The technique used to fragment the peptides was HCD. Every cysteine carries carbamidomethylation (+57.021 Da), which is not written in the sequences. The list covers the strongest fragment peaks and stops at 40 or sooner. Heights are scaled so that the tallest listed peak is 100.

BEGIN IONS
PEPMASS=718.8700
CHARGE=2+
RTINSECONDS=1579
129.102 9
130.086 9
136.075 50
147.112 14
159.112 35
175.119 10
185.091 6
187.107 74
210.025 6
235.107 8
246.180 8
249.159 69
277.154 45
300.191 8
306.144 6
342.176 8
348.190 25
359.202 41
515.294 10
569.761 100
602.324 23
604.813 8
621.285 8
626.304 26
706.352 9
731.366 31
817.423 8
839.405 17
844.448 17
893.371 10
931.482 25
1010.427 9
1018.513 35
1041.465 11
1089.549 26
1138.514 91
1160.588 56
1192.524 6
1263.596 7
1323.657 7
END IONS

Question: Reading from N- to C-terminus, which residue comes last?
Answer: Arginine, R.

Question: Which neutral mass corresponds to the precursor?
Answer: 1435.725 Da, from (m/z − 1.00728) × 2.

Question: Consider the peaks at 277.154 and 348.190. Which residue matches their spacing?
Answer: Delta = 71.036; match: alanine (A) (residue mass 71.037).

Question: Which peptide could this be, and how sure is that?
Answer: IYAASSLQ(deam)SGVPSR (0.99)

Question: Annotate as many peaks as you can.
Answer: 249.16 -> a2, 1160.59 -> y12, 136.08 -> Y immonium, 277.15 -> b2, 359.20 -> y3, 1018.51 -> y10, 731.37 -> y7, 1089.55 -> y11, 931.48 -> y9, 348.19 -> b3, 602.32 -> y6, 844.45 -> y8, 515.29 -> y5, 175.12 -> y1, 235.11 -> YA internal, 342.18 -> y3-NH3, 1323.66 -> y13, 306.14 -> YAA internal, 185.09 -> PS internal

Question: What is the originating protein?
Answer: Immunoglobulin kappa variable 1D-12 (IGKV1D-12, P01611), residues 70 to 83; the same sequence is also encoded elsewhere (other genes: 7).